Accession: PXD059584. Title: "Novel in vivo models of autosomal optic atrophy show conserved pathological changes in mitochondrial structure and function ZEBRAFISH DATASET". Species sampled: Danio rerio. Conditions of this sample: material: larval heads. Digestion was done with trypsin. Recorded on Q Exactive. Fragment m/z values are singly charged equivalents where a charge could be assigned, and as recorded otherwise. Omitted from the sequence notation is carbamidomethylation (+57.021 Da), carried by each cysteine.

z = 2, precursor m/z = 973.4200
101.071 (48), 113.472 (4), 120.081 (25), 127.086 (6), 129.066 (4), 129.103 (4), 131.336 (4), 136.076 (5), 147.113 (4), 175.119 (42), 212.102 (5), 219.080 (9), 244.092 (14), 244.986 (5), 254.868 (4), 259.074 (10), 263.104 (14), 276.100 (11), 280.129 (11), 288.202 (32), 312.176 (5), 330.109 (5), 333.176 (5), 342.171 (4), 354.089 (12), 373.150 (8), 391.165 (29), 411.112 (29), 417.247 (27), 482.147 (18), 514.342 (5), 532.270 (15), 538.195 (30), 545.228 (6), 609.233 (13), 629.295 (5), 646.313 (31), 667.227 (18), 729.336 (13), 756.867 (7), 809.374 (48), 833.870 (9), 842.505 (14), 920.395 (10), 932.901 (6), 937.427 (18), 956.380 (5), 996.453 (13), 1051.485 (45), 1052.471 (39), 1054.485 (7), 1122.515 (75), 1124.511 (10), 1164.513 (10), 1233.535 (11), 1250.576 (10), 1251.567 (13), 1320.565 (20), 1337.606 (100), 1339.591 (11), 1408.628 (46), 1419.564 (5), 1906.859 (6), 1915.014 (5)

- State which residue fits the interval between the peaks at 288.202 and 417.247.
  Measured gap 129.045 versus residue mass 129.043: a match to glutamate (E).

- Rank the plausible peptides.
  FDQM(+15.99)ASQANQYNDELR (prob. 99%)

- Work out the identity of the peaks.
  y11 1337.606
y9 1122.515
y6 809.374
imm. Q 101.071
y12 1408.628
y8 1051.485
y1 175.119
y2 288.202
y5 646.313
b4 538.195
b3 391.165
y3 417.247
imm. F 120.081
y11-NH3 1320.565
y7 937.427
y4 532.270
internal-DQ 244.092
b2 263.104
b5 609.233
internal-QM(+15.99) 276.100
y10-NH3 1233.535
y10 1250.576
y7-NH3 920.395
internal-M(+15.99)A 219.080
y14-NH3++ 833.870
b3-H2O 373.150
y5-NH3 629.295
imm. Y 136.076

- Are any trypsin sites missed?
  No missed sites.

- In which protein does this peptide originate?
  Keratin, type II cytoskeletal 8 isoform X1 (si:dkey-222f2.1, F1RDG4), residues 274 to 289.